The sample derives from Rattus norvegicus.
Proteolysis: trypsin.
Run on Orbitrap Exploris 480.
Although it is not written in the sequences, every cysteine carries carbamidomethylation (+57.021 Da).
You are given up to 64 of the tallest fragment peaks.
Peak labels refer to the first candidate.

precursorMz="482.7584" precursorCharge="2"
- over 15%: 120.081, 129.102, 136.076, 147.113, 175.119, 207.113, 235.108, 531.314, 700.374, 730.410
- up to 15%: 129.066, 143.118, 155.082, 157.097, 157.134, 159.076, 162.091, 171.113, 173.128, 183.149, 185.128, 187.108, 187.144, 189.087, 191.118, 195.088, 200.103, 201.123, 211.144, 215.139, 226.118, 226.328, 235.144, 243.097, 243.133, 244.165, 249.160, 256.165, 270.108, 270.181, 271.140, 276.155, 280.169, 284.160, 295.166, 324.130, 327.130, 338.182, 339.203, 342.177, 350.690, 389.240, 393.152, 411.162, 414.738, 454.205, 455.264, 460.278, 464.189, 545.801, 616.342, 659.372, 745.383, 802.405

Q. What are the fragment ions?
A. 120.081 immonium F, 129.102 y1-18, 147.113 y1, 207.113 a2, 235.108 b2, 256.165 internal AAI, 271.140 internal AQA, 276.155 y2, 342.177 internal AQAA, 389.240 y3, 460.278 y4, 531.314 y5, 659.372 y6, 730.410 y7

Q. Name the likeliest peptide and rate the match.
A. SFAQAAIEK (secure)

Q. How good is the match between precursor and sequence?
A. Error in ppm: -0.3 (calculated m/z 482.7585).

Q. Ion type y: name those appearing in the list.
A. y1, y2, y3, y4, y5, y6 and y7.

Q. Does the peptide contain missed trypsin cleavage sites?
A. Missed cleavages: none.

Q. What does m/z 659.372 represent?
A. m/z 659.372 is y6: the last 6 residues (QAAIEK), charge 1+.